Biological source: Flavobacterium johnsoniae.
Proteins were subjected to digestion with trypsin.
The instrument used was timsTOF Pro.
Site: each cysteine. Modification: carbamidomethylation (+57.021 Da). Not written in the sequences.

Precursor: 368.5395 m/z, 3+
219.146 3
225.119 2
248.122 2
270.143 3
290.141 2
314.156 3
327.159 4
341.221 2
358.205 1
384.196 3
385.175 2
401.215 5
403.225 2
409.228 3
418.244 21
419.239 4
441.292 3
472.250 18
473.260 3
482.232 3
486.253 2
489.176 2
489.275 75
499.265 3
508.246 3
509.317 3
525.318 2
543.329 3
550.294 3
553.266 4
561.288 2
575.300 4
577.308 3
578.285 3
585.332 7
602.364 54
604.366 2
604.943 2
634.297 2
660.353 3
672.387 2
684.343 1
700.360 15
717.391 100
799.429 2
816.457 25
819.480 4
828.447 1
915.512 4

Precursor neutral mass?
Applying (m/z − 1.00728) × 3 yields 1102.597 Da.

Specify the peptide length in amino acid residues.
10 residues long.

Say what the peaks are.
| m/z | ion |
|---|---|
| 290.14 | y2 +DR |
| 418.24 | y3 +K |
| 489.28 | y4 +A |
| 602.36 | y5 +I |
| 717.39 | y6 +D |
| 816.46 | y7 +V |
| 915.51 | y8 +V |
| 401.22 | y3-NH3 |
| 472.25 | y4-NH3 |
| 585.33 | y5-NH3 |
| 700.36 | y6-NH3 |
| 799.43 | y7-NH3 |
| 270.14 | b3-H2O |

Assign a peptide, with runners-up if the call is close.
STVVDIAKDR
Certainty: near certain, 99%
Runners-up: n/a

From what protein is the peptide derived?
TonB-dependent receptor (BKM63_04855, A0A1J7BY14), residues 113 to 122 (shared; other genes: 1).